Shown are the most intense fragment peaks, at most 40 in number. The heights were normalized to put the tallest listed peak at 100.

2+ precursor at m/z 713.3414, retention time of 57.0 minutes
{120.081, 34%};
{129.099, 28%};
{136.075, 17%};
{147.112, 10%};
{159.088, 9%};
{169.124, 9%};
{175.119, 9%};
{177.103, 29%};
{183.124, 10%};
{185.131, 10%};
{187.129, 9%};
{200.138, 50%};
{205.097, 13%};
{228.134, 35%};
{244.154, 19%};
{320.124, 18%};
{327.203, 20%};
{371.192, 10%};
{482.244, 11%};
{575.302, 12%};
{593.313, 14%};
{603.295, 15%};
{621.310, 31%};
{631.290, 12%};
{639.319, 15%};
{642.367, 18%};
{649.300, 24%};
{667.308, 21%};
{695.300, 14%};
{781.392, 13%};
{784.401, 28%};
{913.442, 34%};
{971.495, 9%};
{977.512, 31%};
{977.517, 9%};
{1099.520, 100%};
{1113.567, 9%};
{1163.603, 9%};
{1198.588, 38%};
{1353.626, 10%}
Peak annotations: {"120.081": "imm(F)", "147.112": "y1", "177.103": "a2", "205.097": "b2", "320.124": "b3", "482.244": "y4", "781.392": "y7", "977.512": "y9"}
ID: GFDEPVDAIMFGK (confidence 99%)
PTMs: none; Monoisotopic mass: 1424.6646 Da; Mass error: +2.6 ppm; Matched intensity: 19%; Bond coverage: 6 of 12; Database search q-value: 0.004; Observed mass: 1424.668 Da
Further peaks fit a co-eluting peptide: NLVWEYEAFVR, charge 2, m/z 713.36; its peaks: y1 175.119, b2 228.134, b3 327.203, y6 784.401, y7 913.442, y8 1099.520, y9 1198.588

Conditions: Protein cleavage by trypsin.